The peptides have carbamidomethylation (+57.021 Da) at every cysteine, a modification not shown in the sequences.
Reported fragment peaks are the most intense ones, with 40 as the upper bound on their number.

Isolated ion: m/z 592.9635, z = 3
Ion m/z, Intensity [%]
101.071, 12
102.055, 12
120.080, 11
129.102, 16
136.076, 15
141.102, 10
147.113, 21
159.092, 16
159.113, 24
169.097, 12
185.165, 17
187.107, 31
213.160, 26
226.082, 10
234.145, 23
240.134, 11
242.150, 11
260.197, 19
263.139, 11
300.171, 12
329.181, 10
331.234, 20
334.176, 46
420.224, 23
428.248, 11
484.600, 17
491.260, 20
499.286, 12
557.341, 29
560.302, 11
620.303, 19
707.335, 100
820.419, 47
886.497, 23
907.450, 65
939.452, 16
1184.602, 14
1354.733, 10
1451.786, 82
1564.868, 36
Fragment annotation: {"y1": 147.113, "y2": 234.145, "y3": 420.224, "y4": 491.260, "y5": 620.303, "y6": 707.335, "y7": 820.419, "y8": 907.450, "b2": 187.107, "b5": 428.248, "b6": 499.286, "y1-H2O": 129.102, "b2-H2O": 169.097, "b3-H2O": 240.134, "b10-H2O": 939.452, "a2": 159.113, "AGL internal": 242.150, "QSL internal": 329.181, "Imm-Q": 101.071, "Imm-E": 102.055, "Imm-W": 159.092}
Hits:
1. VSAGLAENQSLSEAWSK	secure
Theoretical neutral mass: 1775.8690 Da
Precursor mass error: -0.2 ppm
Matched intensity: 55%
Backbone bonds with an ion: 11 of 16
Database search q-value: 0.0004
Protein match: Photosystem II CP47 reaction center protein (psbB, Q3C1K3)
Precursor neutral mass: 1775.869 Da
Residues the ladder does not order: V1-S2, A3-L5, E7-Q9

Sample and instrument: The sample under study is from Nicotiana benthamiana. Recorded for this sample: material: leaf nuclear fractions and isolated Cajal bodies; extract: fluorescence-activated sorted nuclei and particles, crosslink reversed; method: label-free, Orbitrap Exploris 480, top20 HCD; pooled peak list. The digest was prepared with trypsin. Fragment peaks have been charge-reduced to 1+ wherever their charge could be determined.